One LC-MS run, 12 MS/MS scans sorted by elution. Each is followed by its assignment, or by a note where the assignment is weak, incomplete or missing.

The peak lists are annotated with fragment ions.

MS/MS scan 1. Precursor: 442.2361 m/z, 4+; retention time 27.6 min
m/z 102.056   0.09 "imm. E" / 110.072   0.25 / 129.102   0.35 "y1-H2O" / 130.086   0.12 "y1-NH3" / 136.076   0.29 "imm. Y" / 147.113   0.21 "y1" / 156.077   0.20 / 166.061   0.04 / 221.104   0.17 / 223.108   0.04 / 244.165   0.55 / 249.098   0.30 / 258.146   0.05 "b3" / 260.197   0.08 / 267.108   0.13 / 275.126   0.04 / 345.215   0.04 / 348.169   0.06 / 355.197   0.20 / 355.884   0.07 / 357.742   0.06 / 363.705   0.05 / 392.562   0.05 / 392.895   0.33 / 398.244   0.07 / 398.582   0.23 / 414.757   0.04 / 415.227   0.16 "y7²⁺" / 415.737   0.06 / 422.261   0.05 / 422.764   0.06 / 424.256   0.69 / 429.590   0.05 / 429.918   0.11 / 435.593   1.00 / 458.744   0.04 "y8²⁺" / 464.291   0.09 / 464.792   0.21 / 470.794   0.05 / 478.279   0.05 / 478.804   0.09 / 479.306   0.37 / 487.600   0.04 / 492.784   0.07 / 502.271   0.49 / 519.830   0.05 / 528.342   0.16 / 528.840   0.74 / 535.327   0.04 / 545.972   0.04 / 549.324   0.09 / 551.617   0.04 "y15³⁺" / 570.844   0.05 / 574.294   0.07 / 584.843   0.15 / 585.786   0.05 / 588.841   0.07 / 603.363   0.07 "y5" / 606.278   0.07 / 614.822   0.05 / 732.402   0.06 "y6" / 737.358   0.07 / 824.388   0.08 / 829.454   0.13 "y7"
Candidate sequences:
* IGSRSSVYSPESNVRK, 90%
Calculated mass: 1764.9119 Da
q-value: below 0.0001
Organism: Mus musculus
Order not shown by the fragments: G2-S3, R4-Y8, S12-R15

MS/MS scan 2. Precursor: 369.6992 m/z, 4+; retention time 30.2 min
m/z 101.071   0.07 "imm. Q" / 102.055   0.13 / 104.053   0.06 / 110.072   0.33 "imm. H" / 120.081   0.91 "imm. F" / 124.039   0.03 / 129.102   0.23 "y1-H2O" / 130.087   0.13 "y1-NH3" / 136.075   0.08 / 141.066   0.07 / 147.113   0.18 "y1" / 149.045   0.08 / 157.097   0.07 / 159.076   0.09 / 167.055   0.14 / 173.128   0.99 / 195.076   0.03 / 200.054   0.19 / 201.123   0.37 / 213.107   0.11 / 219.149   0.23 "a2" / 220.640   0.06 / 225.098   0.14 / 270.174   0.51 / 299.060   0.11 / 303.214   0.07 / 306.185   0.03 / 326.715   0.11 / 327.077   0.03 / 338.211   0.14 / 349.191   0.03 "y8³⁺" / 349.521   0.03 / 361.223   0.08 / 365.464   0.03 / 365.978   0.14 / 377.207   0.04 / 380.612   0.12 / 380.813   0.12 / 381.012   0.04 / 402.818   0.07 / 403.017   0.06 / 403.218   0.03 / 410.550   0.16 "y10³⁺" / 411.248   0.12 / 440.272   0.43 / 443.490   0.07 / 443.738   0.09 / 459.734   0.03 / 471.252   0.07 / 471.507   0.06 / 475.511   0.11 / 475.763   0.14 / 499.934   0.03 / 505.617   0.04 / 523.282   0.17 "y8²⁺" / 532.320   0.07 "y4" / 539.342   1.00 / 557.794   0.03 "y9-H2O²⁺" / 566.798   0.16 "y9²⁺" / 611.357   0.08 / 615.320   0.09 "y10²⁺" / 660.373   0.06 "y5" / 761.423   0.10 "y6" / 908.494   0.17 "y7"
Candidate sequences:
* VFPSHFTQQRTK, 99%
Calculated mass: 1474.7681 Da
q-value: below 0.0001
Organism: Mus musculus
Order not shown by the fragments: V1-F2, Q9-T11

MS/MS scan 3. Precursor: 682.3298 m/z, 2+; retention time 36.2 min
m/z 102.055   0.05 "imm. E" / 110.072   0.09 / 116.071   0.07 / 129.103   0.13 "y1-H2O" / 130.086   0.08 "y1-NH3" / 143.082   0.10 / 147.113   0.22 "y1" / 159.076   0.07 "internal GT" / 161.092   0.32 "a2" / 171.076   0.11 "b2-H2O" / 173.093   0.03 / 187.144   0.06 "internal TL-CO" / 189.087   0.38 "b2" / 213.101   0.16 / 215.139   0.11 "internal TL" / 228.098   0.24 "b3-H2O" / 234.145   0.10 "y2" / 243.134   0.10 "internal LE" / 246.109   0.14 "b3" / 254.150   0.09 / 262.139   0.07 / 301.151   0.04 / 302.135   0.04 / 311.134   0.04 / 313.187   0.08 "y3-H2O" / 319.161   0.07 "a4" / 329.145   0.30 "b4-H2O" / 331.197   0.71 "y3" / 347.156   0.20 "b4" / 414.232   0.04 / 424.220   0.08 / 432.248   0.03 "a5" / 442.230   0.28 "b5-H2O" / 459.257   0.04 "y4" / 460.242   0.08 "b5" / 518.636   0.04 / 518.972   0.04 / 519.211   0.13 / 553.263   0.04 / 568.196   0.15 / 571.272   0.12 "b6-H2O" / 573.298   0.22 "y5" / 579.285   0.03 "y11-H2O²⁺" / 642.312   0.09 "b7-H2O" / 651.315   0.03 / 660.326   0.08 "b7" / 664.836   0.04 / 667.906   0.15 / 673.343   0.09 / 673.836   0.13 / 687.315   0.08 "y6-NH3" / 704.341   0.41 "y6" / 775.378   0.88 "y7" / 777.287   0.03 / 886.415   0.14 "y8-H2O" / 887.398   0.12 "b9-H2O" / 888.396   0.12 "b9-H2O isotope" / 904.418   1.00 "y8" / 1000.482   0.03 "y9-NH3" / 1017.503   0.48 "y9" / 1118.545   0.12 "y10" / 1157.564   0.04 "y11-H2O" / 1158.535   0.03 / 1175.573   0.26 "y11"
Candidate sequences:
* TSGTLEAMNQPSK, 99%
Calculated mass: 1362.6449 Da
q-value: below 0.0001
Organism: Mus musculus
Order not shown by the fragments: T1-S2

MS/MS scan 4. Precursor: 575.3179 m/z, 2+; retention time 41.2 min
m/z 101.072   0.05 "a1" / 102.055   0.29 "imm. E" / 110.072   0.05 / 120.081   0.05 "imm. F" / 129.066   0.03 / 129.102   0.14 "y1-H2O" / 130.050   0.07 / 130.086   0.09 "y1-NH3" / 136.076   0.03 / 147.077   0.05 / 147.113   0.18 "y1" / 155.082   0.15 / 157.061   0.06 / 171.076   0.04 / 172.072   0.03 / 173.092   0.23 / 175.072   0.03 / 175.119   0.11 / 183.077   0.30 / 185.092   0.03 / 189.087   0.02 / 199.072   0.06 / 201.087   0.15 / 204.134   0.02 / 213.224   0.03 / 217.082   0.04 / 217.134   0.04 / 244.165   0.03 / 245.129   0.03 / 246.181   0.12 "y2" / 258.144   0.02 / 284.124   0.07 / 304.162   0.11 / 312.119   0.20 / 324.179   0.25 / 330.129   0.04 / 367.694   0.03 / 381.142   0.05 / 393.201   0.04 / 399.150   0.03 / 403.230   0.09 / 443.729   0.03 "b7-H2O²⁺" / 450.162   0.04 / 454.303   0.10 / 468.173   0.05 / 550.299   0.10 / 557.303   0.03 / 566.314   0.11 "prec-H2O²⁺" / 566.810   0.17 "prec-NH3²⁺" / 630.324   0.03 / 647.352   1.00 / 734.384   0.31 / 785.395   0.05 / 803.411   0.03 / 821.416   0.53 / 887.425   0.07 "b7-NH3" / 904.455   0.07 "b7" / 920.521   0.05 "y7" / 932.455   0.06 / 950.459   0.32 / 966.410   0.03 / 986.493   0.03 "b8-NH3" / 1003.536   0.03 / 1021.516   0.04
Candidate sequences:
* QTFERLEVK, 90%
Calculated mass: 1148.6190 Da
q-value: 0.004
Organism: Mus musculus
Order not shown by the fragments: Q1-T2, F3-E7

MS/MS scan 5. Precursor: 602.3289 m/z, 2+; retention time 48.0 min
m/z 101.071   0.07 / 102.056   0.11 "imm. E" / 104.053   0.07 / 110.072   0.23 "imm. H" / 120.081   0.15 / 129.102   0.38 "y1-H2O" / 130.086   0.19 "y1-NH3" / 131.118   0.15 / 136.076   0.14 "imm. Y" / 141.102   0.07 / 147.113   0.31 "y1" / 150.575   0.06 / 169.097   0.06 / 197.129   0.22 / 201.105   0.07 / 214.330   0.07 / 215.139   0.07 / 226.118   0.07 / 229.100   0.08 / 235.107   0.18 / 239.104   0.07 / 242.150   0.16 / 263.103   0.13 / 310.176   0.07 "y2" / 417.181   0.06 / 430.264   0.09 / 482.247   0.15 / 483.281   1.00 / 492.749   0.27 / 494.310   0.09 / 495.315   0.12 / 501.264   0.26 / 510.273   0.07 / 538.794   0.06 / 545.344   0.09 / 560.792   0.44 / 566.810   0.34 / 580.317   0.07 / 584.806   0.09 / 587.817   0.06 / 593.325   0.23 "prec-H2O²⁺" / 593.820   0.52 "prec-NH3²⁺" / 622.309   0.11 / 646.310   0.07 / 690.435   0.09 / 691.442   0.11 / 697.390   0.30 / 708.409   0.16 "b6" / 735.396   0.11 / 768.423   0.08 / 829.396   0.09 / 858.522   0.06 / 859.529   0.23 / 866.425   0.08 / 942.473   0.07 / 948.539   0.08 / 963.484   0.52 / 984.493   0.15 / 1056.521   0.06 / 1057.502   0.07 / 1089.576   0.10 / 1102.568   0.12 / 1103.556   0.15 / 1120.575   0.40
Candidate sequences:
* KETHIVWYK, 90%
Calculated mass: 1202.6448 Da
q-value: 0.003
Organism: Mus musculus
Order not shown by the fragments: K1-V6

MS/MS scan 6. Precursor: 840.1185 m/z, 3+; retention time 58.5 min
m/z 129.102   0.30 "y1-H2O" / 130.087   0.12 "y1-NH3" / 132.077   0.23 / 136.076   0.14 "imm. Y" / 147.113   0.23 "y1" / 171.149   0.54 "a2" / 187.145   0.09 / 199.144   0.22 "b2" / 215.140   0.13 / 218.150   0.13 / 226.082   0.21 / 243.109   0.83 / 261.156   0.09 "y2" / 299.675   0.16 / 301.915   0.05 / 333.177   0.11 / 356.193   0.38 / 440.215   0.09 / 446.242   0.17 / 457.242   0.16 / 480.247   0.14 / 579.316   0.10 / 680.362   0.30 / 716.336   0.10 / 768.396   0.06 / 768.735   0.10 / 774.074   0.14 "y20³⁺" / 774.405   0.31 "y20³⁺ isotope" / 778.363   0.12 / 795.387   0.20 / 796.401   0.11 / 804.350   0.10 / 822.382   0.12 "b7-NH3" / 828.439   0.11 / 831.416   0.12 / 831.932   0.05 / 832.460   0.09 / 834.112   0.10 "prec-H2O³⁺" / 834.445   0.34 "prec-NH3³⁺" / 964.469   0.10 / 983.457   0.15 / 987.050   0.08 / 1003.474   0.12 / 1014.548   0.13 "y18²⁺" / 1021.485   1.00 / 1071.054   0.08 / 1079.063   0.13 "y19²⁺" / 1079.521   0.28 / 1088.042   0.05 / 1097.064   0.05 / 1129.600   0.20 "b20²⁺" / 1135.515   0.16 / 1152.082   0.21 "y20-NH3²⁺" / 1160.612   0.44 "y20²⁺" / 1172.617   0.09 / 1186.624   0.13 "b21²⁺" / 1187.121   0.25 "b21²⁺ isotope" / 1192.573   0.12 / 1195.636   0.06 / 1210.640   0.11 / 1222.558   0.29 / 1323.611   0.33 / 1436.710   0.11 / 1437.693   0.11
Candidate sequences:
* VVYENAYGRFIGPHRIVATNNK, 60%

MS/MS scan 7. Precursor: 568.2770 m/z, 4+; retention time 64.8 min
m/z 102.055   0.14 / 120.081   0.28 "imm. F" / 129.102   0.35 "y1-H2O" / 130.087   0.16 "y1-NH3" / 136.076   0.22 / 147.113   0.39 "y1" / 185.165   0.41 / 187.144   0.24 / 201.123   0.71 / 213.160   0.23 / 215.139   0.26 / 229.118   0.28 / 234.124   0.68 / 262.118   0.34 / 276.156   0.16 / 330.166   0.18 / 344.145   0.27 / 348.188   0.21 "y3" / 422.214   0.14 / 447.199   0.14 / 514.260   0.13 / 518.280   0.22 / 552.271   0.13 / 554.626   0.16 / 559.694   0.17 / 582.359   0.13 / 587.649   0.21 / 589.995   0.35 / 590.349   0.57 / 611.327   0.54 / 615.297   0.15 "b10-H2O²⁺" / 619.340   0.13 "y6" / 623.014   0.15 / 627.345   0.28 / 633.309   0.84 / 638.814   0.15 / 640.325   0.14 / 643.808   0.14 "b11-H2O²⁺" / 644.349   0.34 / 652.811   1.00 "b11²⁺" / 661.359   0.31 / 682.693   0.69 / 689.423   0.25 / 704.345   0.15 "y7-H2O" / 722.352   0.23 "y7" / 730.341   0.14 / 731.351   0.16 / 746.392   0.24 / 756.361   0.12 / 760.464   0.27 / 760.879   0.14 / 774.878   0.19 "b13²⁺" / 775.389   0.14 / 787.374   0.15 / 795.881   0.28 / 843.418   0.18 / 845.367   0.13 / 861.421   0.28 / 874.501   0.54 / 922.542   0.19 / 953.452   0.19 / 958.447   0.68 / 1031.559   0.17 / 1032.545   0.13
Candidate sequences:
* AFVRRDWDNSGPFCGTISNK, 90%
Calculated mass: 2269.0698 Da
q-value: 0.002
Organism: Mus musculus
Order not shown by the fragments: A1-G11, P12-F13, G15-I17, S18-N19
Likely also present: IERLDTDDLDEIEK/3 at m/z 568.62, with 276.156: y2; 518.280: y4; 627.345: b5; 633.309: y5; 746.392: y6; 843.418: b7; 861.421: y7; 958.447: b8

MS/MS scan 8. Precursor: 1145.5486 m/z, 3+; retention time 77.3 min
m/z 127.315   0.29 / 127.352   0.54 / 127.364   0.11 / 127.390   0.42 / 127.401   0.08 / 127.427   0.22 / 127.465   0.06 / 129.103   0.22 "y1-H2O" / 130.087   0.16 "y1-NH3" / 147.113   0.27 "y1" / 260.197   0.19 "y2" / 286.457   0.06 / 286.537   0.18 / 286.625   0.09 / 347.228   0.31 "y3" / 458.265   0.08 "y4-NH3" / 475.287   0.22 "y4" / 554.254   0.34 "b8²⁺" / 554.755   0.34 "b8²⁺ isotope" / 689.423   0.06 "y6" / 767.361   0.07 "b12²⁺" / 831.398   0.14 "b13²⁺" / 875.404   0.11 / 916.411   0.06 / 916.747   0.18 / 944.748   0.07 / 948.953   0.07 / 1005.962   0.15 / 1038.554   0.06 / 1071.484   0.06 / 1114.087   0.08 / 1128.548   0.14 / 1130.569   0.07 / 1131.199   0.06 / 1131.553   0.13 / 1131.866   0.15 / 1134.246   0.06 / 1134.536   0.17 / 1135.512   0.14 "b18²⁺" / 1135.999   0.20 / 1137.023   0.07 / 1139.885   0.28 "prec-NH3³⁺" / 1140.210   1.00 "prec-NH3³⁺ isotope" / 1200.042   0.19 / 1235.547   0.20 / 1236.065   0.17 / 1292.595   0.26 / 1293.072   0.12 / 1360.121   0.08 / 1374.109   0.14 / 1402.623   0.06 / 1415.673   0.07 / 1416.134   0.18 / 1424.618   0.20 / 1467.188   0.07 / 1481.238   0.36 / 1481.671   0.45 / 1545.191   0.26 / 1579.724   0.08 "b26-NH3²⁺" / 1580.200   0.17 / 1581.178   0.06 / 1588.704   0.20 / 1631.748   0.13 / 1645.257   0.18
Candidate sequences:
* RMYEQQRDNLAQQSFNMEQANYTIQSLK, 90%
Calculated mass: 3433.6143 Da
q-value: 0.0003
Organism: Mus musculus
Order not shown by the fragments: R1-D8, N9-Q12, S14-E18, Q19-Y22, T23-I24

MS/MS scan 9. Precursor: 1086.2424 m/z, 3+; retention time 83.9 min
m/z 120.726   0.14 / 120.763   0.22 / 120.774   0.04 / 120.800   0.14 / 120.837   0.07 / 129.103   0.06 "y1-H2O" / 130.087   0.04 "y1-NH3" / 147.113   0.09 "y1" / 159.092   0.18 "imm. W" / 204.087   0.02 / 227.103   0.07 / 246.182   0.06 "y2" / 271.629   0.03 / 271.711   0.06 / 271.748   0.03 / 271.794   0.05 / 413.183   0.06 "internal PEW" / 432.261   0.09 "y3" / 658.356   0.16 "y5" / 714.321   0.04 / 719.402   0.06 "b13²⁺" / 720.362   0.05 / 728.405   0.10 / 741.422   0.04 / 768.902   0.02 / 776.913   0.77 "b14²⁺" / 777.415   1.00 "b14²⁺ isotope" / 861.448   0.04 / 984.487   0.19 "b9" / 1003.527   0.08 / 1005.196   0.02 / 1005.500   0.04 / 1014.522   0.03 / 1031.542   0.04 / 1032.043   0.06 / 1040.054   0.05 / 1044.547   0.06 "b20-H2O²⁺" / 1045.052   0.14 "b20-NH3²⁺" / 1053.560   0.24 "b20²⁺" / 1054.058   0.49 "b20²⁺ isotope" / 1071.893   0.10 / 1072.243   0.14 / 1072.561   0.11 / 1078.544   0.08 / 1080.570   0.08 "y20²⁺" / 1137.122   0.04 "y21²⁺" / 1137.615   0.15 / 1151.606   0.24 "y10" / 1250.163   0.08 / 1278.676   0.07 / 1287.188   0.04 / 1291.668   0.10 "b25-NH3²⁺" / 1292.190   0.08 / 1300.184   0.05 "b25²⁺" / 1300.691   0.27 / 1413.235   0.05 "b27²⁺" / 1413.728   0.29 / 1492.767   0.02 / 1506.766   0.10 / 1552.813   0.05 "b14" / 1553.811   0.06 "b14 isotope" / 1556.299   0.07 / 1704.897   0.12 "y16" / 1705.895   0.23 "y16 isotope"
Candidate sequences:
* GLTNQRAQDILARDGPNALTPPPTTPEWVK, 90%
Calculated mass: 3255.7000 Da
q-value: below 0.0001
Organism: Mus musculus
Order not shown by the fragments: G1-D9, L11-R13, G15-T20, P21-T25, P26-E27

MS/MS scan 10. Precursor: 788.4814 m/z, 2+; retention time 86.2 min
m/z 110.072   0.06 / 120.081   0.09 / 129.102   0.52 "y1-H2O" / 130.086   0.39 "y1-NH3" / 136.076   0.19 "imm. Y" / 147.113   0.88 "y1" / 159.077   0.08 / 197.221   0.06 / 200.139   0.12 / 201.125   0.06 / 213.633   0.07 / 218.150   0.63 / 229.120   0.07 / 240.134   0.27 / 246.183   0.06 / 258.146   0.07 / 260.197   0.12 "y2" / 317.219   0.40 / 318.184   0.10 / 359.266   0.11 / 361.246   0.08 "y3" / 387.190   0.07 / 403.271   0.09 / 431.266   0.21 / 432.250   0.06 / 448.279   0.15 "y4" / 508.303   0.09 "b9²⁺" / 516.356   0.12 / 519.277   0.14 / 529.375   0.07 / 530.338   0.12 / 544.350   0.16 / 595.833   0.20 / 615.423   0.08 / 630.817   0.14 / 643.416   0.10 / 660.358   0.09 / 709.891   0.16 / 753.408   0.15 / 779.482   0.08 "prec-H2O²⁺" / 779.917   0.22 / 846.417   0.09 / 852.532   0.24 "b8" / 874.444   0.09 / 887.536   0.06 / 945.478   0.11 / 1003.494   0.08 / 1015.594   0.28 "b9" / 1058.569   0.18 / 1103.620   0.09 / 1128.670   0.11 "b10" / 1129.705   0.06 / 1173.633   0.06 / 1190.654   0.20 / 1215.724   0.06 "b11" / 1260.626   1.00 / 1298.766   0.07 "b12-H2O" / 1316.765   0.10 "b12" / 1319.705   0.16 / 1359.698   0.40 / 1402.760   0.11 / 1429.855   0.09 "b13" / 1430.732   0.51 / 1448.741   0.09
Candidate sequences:
* LLREAVGIYISTLK, 90%
Calculated mass: 1574.9396 Da
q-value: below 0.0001
Organism: Mus musculus
Order not shown by the fragments: L1-I8
Likely also present: ASVESCIRVLSDVAK/2 at m/z 788.93, with 159.077: b2; 218.150: y2; 258.146: b3; 317.219: y3; 387.190: b4; 432.250: y4; 519.277: y5; 846.417: b8; 887.536: y8; 1058.569: b10; 1103.620: y10; 1190.654: y11; 1260.626: b12; 1319.705: y12; 1359.698: b13; 1430.732: b14

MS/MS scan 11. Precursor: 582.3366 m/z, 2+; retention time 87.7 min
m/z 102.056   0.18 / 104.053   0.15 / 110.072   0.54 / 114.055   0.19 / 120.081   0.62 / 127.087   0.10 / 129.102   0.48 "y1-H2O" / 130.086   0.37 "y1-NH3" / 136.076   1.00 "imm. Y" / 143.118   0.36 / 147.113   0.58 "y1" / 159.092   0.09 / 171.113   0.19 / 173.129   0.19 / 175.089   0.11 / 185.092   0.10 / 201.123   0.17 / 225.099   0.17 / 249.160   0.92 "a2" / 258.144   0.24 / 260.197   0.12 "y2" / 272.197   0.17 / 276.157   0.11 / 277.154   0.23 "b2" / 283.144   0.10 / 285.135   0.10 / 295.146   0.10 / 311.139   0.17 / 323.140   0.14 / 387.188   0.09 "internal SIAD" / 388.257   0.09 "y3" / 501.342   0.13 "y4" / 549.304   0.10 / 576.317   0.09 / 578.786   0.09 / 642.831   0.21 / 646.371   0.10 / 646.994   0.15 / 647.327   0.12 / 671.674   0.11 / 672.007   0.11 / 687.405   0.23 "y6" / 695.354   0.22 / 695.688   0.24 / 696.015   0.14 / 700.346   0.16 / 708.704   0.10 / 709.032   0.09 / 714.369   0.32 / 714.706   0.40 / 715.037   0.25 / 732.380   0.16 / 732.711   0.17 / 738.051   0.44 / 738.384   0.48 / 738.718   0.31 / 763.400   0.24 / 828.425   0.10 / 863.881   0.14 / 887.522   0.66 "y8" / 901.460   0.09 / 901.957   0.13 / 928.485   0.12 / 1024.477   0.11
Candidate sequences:
* YISIADIQIK, 99%
Calculated mass: 1162.6598 Da
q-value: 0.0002
Organism: Mus musculus
Order not shown by the fragments: Y1-I2, S3-I4, A5-D6

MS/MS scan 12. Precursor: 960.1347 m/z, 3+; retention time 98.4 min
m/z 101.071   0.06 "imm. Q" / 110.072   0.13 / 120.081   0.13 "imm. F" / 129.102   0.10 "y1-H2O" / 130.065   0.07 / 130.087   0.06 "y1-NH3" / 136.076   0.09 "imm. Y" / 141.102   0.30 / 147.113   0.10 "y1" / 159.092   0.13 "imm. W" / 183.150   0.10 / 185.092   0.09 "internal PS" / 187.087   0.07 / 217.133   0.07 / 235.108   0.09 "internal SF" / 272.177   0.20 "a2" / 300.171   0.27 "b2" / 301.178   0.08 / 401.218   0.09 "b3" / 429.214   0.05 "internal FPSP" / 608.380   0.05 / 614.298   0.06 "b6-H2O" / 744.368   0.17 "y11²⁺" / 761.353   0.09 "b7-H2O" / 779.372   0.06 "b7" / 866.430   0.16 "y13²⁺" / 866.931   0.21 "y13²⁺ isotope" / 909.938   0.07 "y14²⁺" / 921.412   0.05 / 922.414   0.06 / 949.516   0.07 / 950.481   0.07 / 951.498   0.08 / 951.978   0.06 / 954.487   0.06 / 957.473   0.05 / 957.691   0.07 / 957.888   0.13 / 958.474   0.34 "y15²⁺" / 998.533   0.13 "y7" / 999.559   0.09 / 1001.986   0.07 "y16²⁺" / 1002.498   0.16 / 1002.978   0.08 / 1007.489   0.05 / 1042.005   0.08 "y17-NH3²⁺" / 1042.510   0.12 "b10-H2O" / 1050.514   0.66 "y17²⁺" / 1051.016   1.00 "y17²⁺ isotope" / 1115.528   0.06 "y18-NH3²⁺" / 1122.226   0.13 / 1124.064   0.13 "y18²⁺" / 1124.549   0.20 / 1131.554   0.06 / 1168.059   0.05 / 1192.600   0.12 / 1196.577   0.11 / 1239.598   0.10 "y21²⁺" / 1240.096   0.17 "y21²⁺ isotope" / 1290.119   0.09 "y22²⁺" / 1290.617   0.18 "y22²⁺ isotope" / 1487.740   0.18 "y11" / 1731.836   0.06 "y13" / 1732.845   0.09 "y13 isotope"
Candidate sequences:
* LWTSGSFPSPSPFPNYDYRYLQQK, 90%
Calculated mass: 2877.3762 Da
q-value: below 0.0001
Organism: Mus musculus
Order not shown by the fragments: L1-W2, S4-S6, P12-F13, P14-D17, Y18-Q23

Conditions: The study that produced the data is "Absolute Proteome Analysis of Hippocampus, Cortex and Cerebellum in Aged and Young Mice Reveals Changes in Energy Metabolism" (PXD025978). The sample analysed here came from Mus musculus. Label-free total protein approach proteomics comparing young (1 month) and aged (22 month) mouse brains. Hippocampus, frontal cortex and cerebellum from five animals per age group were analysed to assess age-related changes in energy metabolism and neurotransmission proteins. Peptides were produced with trypsin as the protease. Tandem mass spectra were obtained on Q Exactive HF by means of HCD fragmentation.